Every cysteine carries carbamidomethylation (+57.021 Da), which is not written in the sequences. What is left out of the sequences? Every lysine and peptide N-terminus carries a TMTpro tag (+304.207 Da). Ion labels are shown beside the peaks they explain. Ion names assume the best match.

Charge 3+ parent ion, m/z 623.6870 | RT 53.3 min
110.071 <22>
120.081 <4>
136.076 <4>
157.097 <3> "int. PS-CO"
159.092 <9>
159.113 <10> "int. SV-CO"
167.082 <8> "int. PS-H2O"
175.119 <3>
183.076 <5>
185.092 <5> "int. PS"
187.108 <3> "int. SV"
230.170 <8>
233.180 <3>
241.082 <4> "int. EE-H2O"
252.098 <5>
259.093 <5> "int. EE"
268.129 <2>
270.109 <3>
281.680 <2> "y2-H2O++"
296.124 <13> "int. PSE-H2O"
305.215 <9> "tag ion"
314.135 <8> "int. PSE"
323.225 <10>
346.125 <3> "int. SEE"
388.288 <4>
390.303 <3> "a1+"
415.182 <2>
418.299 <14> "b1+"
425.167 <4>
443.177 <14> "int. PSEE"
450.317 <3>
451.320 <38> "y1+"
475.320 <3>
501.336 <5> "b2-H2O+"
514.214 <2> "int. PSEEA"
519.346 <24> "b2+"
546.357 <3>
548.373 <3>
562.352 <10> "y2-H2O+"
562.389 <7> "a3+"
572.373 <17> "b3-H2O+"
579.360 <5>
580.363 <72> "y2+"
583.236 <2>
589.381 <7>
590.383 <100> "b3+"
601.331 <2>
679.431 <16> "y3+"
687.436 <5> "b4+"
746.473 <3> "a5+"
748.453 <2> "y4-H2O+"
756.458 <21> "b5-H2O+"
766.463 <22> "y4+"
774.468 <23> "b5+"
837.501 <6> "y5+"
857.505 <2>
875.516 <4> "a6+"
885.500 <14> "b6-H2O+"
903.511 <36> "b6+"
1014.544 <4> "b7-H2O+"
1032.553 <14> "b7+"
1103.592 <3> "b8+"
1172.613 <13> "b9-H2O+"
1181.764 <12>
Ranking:
* LTAPSEEASVEK | confident
PTMs: only the fixed ones
Mass error: +0.2 ppm
Explained intensity: 81%
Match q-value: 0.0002
Neutral mass: 1868.039 Da
Stretches of unproven order: none

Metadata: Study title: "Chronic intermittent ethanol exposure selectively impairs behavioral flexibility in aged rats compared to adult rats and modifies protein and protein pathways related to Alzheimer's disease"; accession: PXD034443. Derived from Rattus norvegicus. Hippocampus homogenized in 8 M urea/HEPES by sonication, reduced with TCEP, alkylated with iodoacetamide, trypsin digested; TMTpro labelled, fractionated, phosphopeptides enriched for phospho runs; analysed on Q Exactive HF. Sample conditions: material: hippocampus; time: young adult (8 weeks old at start); tmt mix: ethanol gavage and water gavage rats; fraction: 21. Enzymatic digestion was performed using trypsin. MS instrument: Q Exactive HF.